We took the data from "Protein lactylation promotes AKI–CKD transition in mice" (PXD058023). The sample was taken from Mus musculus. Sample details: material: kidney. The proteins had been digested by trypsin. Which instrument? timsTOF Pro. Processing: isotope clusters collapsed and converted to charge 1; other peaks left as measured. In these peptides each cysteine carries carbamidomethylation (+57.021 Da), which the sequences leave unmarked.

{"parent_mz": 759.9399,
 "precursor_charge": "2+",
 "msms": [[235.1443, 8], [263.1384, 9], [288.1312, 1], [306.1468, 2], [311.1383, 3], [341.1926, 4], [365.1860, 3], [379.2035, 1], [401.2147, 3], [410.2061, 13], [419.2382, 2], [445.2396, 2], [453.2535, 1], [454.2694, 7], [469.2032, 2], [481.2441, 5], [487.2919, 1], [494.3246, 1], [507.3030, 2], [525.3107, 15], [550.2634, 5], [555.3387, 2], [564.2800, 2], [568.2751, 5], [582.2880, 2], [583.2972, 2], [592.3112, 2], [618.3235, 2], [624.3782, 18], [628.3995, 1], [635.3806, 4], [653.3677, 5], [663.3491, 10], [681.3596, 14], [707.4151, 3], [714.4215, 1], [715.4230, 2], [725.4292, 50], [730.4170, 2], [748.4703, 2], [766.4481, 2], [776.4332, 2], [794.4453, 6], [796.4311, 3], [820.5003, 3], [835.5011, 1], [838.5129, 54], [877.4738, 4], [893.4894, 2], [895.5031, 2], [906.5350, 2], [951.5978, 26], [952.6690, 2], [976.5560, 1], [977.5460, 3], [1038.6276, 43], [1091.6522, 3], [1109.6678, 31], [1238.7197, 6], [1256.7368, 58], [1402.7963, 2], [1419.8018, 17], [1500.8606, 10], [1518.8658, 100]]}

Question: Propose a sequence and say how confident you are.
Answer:
1. VYFASLLTVALHGK [very strong]

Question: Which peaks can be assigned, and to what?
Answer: 1518.8658 (prec); 1256.7368 (y12); 838.5129 (y8); 725.4292 (y7); 1038.6276 (y10); 1109.6678 (y11); 951.5978 (y9); 624.3782 (y6); 1419.8018 (y13); 525.3107 (y5); 681.3596 (b6); 410.2061 (b3); 663.3491 (b6-H2O); 263.1384 (b2); 235.1443 (a2); 1238.7197 (y12-H2O); 794.4453 (b7); 653.3677 (a6); 568.2751 (b5); 481.2441 (b4); 550.2634 (b5-H2O); 877.4738 (b8-H2O); 341.1926 (y3); 820.5003 (y8-H2O); 1091.6522 (y11-H2O); 707.4151 (y7-H2O); 311.1383 (int(YF)); 776.4332 (b7-H2O); 555.3387 (y11^2); 306.1468 (int(FAS)); 766.4481 (a7); 976.5560 (b9-H2O); 288.1312 (int(FAS-H2O))

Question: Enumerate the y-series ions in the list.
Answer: y3, y5, y6, y7, y8, y9, y10, y11, y12 and y13.